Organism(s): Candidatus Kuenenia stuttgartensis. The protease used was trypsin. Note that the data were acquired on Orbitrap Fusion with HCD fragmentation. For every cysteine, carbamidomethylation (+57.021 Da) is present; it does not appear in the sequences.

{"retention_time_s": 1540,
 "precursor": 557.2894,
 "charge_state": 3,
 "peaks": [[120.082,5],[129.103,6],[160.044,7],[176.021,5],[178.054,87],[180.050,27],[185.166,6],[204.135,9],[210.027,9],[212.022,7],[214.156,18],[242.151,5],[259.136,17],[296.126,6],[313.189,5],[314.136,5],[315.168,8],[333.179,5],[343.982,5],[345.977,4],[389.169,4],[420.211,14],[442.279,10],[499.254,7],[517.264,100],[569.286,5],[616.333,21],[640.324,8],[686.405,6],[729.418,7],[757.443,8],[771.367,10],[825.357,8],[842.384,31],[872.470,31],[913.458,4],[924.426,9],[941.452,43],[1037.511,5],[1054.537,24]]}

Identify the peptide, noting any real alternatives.
1. NGFLHASDVLVPSEGK (confidence 99%)

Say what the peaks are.
imm(F) at 120.082, y1-H2O at 129.103, y2 at 204.135, y5++ at 259.136, int. PSE-H2O at 296.126, int. PSE at 314.136, y3-H2O at 315.168, y3 at 333.179, y4 at 420.211, y5-H2O at 499.254, y5 at 517.264, b5 at 569.286, y6 at 616.333, b6 at 640.324, y7 at 729.418, b8-NH3 at 825.357, b8 at 842.384, a9 at 913.458, b9-NH3 at 924.426, b9 at 941.452, b10-NH3 at 1037.511, b10 at 1054.537

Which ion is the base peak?
It is y5 at m/z 517.264: the last 5 residues (PSEGK), charge 1+.

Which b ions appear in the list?
b5, b6, b8, b9 and b10.

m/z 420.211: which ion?
Identity of m/z 420.211: y4 - the last 4 residues (SEGK), charge 1+.

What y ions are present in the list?
y2, y3, y4, y5, y6 and y7.